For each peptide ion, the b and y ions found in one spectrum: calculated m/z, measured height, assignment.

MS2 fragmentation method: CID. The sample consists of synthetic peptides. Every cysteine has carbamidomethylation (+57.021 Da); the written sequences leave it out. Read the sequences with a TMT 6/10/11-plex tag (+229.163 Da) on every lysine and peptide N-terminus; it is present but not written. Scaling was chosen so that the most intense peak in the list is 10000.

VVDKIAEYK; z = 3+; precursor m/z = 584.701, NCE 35
188.642 | 351 (y1(2+))
329.239 | 1404 (b1)
376.276 | 1930 (y1)
428.307 | 702 (b2)
450.800 | 2106 (b4(2+))
507.342 | 4036 (b5(2+))
539.339 | 2808 (y2)
543.334 | 10000 (b3)
605.384 | 9824 (y6(2+))
607.381 | 3333 (b7(2+))
662.897 | 1754 (y7(2+))
668.382 | 1930 (y3)
688.913 | 1404 (b8(2+))
712.432 | 5264 (y8(2+))
739.419 | 2632 (y4)
852.503 | 877 (y5)
1013.676 | 351 (b5)

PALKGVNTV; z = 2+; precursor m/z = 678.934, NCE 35
398.260 | 1700 (b2)
434.805 | 4600 (b4(2+))
463.315 | 1700 (b5(2+))
511.344 | 1700 (b3)
512.850 | 7100 (b6(2+))
569.871 | 10000 (b7(2+))
620.395 | 9902 (b8(2+))
846.525 | 2200 (y6)
868.602 | 900 (b4)
925.624 | 300 (b5)
959.609 | 1500 (y7)
1024.692 | 700 (b6)
1030.646 | 900 (y8)
1138.735 | 100 (b7)

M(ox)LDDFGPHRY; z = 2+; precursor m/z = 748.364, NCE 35
338.182 | 100 (y2)
377.206 | 300 (b1)
490.290 | 100 (b2)
572.294 | 300 (y4)
579.776 | 200 (b8(2+))
605.317 | 2000 (b3)
629.315 | 500 (y5)
657.827 | 3501 (b9(2+))
720.344 | 5098 (b4)
776.384 | 10000 (y6)
867.412 | 200 (b5)
891.411 | 3799 (y7)
924.433 | 200 (b6)
1006.438 | 300 (y8)
1119.522 | 400 (y9)
1158.545 | 100 (b8)

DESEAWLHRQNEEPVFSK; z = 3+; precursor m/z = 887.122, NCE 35
345.197 | 1899 (b1)
376.276 | 1899 (y1)
403.752 | 100 (y5(2+))
463.308 | 1500 (y2)
474.240 | 1400 (b2)
561.272 | 1000 (b3)
589.816 | 200 (y8(2+))
599.291 | 500 (b8(2+))
610.376 | 2700 (y3)
677.341 | 1500 (b9(2+))
690.314 | 3101 (b4)
709.445 | 700 (y4)
731.896 | 1000 (y10(2+))
741.370 | 800 (b10(2+))
761.352 | 2500 (b5)
798.392 | 2500 (b11(2+))
800.426 | 2800 (y11(2+))
806.497 | 9502 (y5)
856.968 | 2000 (y12(2+))
862.913 | 5698 (b12(2+))
927.434 | 10000 (b13(2+))
935.540 | 2500 (y6)
947.431 | 2900 (b6)
950.007 | 1801 (y13(2+))
975.961 | 1500 (b14(2+))
985.526 | 5498 (y14(2+))
1025.495 | 2200 (b15(2+))
1050.047 | 1000 (y15(2+))
1060.515 | 3101 (b7)
1064.583 | 800 (y7)
1093.563 | 3501 (y16(2+))
1099.029 | 1801 (b16(2+))
1142.545 | 1100 (b17(2+))
1158.084 | 3999 (y17(2+))
1178.625 | 700 (y8)
1197.574 | 1100 (b8)
1306.684 | 800 (y9)
1353.675 | 200 (b9)
1462.785 | 200 (y10)
1599.844 | 200 (y11)
1724.819 | 200 (b12)
1853.862 | 400 (b13)

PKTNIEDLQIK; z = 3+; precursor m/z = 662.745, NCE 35
342.744 | 100 (b2(2+))
376.276 | 2000 (y1)
393.268 | 100 (b3(2+))
450.289 | 900 (b4(2+))
489.360 | 2000 (y2)
506.831 | 900 (b5(2+))
571.353 | 2400 (b6(2+))
601.353 | 200 (y8(2+))
617.418 | 1200 (y3)
628.866 | 10000 (b7(2+))
651.877 | 400 (y9(2+))
684.481 | 200 (b2)
685.408 | 1801 (b8(2+))
730.502 | 2400 (y4)
749.438 | 3999 (b9(2+))
805.980 | 800 (b10(2+))
845.529 | 800 (y5)
899.571 | 200 (b4)
974.572 | 500 (y6)
1087.656 | 200 (y7)
1256.725 | 200 (b7)

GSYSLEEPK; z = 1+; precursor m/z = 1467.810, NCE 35
473.328 | 7798 (y2)
537.287 | 1100 (b3)
602.371 | 1700 (y3)
624.319 | 2300 (b4)
731.414 | 1100 (y4)
737.403 | 2200 (b5)
844.498 | 700 (y5)
866.446 | 6099 (b6)
931.530 | 1000 (y6)
995.488 | 10000 (b7)
1092.541 | 900 (b8)
1094.593 | 500 (y7)
1181.625 | 400 (y8)

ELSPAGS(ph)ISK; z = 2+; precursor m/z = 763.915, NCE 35
359.213 | 2900 (b1)
376.276 | 4199 (y1)
400.709 | 1100 (y5(2+))
436.228 | 400 (y6(2+))
463.308 | 2800 (y2)
472.297 | 4500 (b2)
528.270 | 900 (y8(2+))
559.329 | 10000 (b3)
576.392 | 6802 (y3)
584.812 | 200 (y9(2+))
656.382 | 1100 (b4)
727.419 | 1801 (b5)
743.390 | 1300 (y4)
784.440 | 1300 (b6)
800.412 | 700 (y5)
871.449 | 3701 (y6)
951.439 | 400 (b7)
968.502 | 5098 (y7)
1055.534 | 1899 (y8)
1151.555 | 400 (b9)
1168.618 | 900 (y9)